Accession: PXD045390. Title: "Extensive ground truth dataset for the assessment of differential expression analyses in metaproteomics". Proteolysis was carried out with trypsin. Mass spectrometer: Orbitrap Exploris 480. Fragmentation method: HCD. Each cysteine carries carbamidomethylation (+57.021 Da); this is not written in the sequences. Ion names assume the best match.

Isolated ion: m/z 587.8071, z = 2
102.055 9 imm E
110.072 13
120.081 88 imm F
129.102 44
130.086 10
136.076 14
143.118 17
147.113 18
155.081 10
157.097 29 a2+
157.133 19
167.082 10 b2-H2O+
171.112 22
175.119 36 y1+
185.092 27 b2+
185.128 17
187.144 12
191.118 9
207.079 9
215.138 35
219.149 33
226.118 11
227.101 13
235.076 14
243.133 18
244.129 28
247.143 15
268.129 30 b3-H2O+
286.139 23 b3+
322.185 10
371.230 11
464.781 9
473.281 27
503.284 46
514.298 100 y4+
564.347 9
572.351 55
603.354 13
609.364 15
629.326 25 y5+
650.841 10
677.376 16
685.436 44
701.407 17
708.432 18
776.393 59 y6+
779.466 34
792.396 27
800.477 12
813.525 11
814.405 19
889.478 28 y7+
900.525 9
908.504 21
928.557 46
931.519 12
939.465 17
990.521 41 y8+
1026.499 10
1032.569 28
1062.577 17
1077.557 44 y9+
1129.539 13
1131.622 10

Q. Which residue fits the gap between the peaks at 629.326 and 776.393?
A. Observed 147.067, residue mass 147.068, matched to phenylalanine (F).

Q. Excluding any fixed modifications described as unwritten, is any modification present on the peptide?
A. Modifications to report: none.

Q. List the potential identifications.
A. PSTLFDPLER
Match probability: 99%

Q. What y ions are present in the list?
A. y1, y4, y5, y6, y7, y8 and y9.